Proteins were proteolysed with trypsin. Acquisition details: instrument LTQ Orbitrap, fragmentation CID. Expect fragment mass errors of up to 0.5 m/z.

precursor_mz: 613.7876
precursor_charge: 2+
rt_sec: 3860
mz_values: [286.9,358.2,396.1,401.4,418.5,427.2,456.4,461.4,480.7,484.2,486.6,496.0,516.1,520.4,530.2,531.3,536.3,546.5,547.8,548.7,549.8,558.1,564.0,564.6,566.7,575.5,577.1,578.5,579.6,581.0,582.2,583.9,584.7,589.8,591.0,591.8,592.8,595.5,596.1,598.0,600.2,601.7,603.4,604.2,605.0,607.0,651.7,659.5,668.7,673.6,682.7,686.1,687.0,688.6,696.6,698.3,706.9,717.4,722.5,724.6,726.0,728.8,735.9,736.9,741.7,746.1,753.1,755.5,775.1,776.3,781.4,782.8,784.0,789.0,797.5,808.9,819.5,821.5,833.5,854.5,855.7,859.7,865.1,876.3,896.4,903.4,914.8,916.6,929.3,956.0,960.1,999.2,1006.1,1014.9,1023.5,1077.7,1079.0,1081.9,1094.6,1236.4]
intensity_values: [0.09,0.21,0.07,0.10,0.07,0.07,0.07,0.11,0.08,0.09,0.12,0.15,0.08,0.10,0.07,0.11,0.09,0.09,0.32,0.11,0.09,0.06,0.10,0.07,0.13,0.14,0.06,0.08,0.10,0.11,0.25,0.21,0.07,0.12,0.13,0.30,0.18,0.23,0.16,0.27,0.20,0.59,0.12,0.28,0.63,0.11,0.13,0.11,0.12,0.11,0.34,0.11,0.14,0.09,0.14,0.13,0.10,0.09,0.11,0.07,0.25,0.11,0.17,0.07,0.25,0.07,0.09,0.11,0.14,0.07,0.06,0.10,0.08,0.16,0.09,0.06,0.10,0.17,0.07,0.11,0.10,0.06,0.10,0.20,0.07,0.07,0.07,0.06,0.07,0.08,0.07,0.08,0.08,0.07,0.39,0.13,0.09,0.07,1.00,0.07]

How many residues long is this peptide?
11 residues.

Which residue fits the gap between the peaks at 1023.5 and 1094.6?
Delta = 71.1; match: alanine (A) (residue mass 71.0).

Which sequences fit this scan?
FPQLDSTSFAN [99%]

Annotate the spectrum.
* 854.5 = y8
* 876.3 = b8
* 1023.5 = b9
* 1094.6 = b10
* 605.0 = parent-18^2

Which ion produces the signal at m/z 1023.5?
The m/z 1023.5 peak is b9, meaning the first 9 residues (FPQLDSTSF), charge 1+.